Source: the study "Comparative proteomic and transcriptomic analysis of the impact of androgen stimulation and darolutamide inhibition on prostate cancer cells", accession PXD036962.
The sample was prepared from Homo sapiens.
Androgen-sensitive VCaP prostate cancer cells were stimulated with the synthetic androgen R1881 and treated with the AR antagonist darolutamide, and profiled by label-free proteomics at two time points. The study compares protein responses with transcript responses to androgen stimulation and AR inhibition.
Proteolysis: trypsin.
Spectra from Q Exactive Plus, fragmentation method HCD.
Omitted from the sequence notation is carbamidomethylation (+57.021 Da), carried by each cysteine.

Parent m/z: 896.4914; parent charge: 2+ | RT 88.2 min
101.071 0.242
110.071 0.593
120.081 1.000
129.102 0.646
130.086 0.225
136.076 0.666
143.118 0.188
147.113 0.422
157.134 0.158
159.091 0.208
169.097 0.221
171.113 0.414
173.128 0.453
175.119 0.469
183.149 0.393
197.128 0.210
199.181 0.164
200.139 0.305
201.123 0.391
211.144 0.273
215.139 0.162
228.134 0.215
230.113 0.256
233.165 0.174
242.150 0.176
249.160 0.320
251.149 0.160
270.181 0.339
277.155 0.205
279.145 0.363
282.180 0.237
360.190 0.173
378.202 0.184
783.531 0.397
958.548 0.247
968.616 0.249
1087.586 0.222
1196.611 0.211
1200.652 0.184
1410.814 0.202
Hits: {"LYTVDLESGLHYLLR": "90%"}
Mods: none
Elemental formula: C83H130N20O24
Error: +6.4 ppm
Share of listed intensity explained: 25%
Bond coverage: 5 of 14
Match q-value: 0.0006
Protein: Sulfhydryl oxidase 2 (QSOX2, Q6ZRP7)
Location: 322-336
Species: Homo sapiens
Order not fixed by the main ion series: L1-Y2, V4-L6, S8-L14
What each peak is:
| m/z | ion |
|---|---|
| 110.071 | Imm-H |
| 136.076 | Imm-Y |
| 175.119 | y1 |
| 249.160 | a2 |
| 277.155 | b2 |
| 360.190 | b3-H2O |
| 378.202 | b3 |
| 958.548 | y8 |
| 1087.586 | y9 |